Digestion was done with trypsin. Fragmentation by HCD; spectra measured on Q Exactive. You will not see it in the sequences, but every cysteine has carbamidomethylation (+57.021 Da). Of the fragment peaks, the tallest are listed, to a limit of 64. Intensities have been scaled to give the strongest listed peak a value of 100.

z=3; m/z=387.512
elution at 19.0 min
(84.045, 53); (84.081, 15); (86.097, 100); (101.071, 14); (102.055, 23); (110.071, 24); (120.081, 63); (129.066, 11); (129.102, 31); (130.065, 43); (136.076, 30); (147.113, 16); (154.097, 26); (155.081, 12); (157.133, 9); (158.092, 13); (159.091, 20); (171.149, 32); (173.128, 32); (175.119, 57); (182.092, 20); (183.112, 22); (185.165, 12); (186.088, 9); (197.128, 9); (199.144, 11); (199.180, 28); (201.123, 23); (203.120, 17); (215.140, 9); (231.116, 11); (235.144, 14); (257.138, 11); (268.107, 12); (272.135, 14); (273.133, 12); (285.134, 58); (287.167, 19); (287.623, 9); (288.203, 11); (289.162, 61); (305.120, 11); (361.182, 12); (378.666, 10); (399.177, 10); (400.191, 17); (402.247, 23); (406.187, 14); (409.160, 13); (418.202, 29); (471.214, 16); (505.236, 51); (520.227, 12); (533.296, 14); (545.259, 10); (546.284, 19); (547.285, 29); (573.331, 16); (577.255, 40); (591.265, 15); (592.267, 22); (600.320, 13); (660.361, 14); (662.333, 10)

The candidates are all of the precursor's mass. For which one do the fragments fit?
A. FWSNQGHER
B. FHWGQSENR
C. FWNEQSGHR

Candidate B. The number of matched b and y ions is 1 for A, 6 for B and 1 for C.

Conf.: 99%
Assigned peaks: 84.045 immonium E-H2O, 101.071 immonium Q, 102.055 immonium E, 110.071 immonium H, 120.081 immonium F, 158.092 y1-NH3+, 159.091 immonium W, 175.119 y1+, 257.138 a2+, 272.135 y2-NH3+, 285.134 b2+, 289.162 y2+, 400.191 y3-H2O+, 418.202 y3+, 471.214 b3+, 505.236 y4+